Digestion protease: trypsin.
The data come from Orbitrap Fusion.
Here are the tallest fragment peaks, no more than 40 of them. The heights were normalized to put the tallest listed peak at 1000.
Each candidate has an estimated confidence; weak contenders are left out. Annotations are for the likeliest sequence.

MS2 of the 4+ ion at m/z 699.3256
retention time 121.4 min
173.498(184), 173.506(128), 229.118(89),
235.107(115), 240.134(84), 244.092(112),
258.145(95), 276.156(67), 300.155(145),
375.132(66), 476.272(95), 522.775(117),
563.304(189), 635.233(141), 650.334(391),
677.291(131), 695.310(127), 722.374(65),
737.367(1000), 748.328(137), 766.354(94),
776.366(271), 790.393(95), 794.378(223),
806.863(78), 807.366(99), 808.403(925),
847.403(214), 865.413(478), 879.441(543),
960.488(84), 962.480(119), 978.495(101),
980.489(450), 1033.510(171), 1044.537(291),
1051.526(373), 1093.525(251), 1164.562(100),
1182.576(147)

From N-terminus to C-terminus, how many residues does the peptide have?
Peptide length = 25 residues.

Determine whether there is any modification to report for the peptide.
Yes, the peptide has carboxymethylation on C4.

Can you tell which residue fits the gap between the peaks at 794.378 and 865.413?
The peaks are 71.035 apart, matching alanine (A) with residue mass 71.037.

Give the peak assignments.
y2 = 276.16, y4 = 476.27, y5 = 563.30, y6 = 650.33, y7 = 737.37, y8 = 808.40, y9 = 879.44, y10 = 980.49, y11 = 1051.53, y12 = 1182.58, b2 = 258.15, b5 = 695.31, b6 = 794.38, b7 = 865.41, b8 = 978.50, b9 = 1093.53, b13^2 = 806.86, y8-H2O = 790.39, y10-H2O = 962.48, y11-H2O = 1033.51, y12-H2O = 1164.56, b2-H2O = 240.13, b5-H2O = 677.29, b6-H2O = 776.37, b7-H2O = 847.40, b8-H2O = 960.49, int(LD) = 229.12, int(EN) = 244.09, int(ALD) = 300.16, int(NEM) = 375.13, b13^2 isotope = 807.37

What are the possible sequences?
EKLC[Carboxymethyl]YVALDFENEMATAASSSSLEK
Conf.: confident, 99%